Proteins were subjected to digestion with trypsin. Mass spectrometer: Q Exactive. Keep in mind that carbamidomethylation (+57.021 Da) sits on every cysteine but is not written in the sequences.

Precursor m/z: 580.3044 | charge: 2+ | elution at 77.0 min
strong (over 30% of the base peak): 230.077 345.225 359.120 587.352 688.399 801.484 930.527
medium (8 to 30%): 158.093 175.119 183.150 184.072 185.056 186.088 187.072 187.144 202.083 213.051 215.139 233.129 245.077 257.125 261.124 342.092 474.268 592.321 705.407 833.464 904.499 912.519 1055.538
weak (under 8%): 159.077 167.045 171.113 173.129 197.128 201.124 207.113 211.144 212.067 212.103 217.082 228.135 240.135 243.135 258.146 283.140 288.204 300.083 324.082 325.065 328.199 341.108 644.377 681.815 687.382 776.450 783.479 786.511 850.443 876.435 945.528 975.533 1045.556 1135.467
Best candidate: NDELTLEGIR
Match probability: 99%
PTMs: none
Molecular formula: C48H82N14O19
Precursor mass error: +5.3 ppm
Intensity explained: 68%
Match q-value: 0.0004
Residues the ladder does not order: none
Labelled peaks:
  158.093 y1-NH3+
  159.077 internal-EG-CO
  171.113 internal-GI
  175.119 y1+
  187.072 internal-EG
  187.144 internal-LT-CO
  197.128 internal-LT-H2O
  202.083 a2+
  212.067 b2-H2O+
  213.051 b2-NH3+
  215.139 internal-LT
  217.082 internal-DE-CO
  230.077 b2+
  243.135 internal-EL
  245.077 internal-DE
  288.204 y2+
  328.199 y3-NH3+
  341.108 b3-H2O+
  342.092 b3-NH3+
  345.225 y3+
  359.120 b3+
  474.268 y4+
  587.352 y5+
  688.399 y6+
  783.479 y7-H2O+
  801.484 y7+
  912.519 y8-H2O+
  930.527 y8+
  1045.556 y9+